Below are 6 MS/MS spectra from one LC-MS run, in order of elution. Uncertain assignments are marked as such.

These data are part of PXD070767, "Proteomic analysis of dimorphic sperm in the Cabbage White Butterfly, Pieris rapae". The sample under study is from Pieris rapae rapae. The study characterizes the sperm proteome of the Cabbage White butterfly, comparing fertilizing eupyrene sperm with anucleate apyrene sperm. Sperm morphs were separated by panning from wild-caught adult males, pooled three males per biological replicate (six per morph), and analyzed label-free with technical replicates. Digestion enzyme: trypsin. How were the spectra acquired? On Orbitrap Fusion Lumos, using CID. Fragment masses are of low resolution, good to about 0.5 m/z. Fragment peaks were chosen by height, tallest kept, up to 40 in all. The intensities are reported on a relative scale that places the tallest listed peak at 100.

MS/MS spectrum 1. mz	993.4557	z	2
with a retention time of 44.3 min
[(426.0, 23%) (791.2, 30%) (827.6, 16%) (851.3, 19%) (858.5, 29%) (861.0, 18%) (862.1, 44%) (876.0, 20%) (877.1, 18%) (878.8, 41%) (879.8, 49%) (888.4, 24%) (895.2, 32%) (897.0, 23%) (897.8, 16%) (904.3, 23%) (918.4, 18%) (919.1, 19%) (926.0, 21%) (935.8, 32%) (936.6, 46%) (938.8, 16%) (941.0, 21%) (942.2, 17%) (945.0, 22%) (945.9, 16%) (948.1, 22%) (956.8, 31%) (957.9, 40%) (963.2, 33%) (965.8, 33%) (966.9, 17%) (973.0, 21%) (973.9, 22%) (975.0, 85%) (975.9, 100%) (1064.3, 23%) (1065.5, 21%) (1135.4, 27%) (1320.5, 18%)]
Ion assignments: y7 (791.2) | y8 (862.1) | y9 (963.2) | y10 (1064.3) | y11 (1135.4) | y13 (1320.5) | y19++ (957.9) | b9 (851.3)
Sequences that fit: {"AFDGSSTGQATTANSDTNLK": 0.90}
Mods: none
Monoisotopic mass: 1984.8974 Da
Error: -0.3 ppm
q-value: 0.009

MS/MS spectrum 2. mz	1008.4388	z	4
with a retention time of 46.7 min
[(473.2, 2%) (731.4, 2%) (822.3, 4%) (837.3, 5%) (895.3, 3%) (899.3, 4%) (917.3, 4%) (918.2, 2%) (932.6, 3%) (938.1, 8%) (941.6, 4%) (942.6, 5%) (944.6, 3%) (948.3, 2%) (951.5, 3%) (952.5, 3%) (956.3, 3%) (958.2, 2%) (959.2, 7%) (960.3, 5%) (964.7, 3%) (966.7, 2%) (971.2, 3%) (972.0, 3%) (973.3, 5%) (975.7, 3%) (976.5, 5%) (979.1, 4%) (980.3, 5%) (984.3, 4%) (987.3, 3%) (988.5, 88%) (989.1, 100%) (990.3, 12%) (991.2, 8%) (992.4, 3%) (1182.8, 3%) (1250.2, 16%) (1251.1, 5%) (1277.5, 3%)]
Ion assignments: nothing assigned
Sequences that fit: not identified

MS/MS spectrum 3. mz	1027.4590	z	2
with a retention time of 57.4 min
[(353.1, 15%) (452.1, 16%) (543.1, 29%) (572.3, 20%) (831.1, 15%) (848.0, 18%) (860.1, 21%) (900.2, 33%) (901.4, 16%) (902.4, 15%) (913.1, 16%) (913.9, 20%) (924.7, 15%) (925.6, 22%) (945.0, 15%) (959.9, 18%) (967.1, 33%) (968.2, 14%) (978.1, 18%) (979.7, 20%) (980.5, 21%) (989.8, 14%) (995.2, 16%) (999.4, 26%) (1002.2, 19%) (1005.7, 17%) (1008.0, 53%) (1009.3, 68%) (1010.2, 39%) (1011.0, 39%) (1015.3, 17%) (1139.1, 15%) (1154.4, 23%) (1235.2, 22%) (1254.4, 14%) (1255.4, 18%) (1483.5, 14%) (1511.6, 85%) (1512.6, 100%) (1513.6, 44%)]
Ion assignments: y6 (572.3) | y9 (900.2) | y10 (1015.3) | y13 (1254.4) | y15 (1511.6) | b4 (543.1) | b10 (1154.4) | y9 isotope (901.4) | y15 isotope (1512.6)
Sequences that fit: {"(+57.02)-PEC(+57.02)VPC(+57.02)PAADPC(+57.02)APSAGIK": 0.35}

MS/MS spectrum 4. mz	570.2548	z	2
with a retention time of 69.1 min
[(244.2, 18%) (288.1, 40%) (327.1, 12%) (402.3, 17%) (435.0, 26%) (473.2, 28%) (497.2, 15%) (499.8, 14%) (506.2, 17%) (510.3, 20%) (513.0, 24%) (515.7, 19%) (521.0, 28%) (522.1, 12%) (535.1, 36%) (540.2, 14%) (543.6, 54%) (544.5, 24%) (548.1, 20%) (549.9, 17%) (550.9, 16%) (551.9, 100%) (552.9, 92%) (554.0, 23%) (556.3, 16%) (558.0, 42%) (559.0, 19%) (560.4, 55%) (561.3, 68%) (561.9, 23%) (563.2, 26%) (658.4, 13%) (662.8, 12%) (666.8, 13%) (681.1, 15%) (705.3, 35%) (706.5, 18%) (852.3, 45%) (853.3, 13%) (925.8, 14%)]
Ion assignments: nothing assigned
Sequences that fit: no peptide assigned

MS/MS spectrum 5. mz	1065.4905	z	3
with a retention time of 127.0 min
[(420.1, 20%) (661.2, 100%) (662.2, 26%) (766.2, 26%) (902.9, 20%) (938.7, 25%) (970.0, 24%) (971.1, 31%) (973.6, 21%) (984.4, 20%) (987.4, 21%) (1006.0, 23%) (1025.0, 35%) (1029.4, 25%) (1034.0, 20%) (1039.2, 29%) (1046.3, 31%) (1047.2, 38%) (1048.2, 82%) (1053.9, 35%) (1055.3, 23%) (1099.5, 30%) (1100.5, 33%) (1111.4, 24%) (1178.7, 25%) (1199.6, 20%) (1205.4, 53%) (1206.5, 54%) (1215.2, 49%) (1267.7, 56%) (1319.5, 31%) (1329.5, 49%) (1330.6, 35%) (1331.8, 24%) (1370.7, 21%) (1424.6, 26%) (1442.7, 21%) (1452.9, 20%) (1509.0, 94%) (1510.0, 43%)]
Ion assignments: y4 (420.1) | y7 (766.2) | y11 (1205.4) | y12 (1319.5) | b6 (661.2) | b10 (1099.5) | b12 (1329.5) | b13 (1442.7) | b17++ (938.7) | b22++ (1215.2) | b28++ (1509.0) | b13-H2O (1424.6) | b6 isotope (662.2) | b12 isotope (1330.6)
Sequences that fit: {"LADDFVPELVETLSSQMNPDQVC(+57.02)SVAGLC(+57.02)": 0.90}
Mods: carbamidomethylation on C23 and carbamidomethylation on C29
Monoisotopic mass: 3193.4618 Da
Error: -3.8 ppm
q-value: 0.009

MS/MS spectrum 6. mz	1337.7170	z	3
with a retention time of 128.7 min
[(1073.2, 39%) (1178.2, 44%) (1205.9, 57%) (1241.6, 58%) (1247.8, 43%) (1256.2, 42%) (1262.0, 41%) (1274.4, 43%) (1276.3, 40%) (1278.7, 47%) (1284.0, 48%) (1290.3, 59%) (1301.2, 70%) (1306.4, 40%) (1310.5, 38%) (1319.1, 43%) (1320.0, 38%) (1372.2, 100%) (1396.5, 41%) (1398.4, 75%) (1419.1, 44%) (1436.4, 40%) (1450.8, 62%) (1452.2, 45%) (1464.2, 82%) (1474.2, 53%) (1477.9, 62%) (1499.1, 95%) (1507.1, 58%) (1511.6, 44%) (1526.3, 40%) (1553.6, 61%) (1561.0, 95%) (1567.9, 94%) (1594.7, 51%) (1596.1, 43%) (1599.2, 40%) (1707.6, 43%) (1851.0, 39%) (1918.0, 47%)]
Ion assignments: y13 (1561.0) | y22++ (1256.2) | b35+++ (1241.6) | b36++ (1918.0)
Sequences that fit: {"ALNTGWASPQAASSREPDAAKPLERQHVDVVVNLLLR isolated at M+2": 0.35}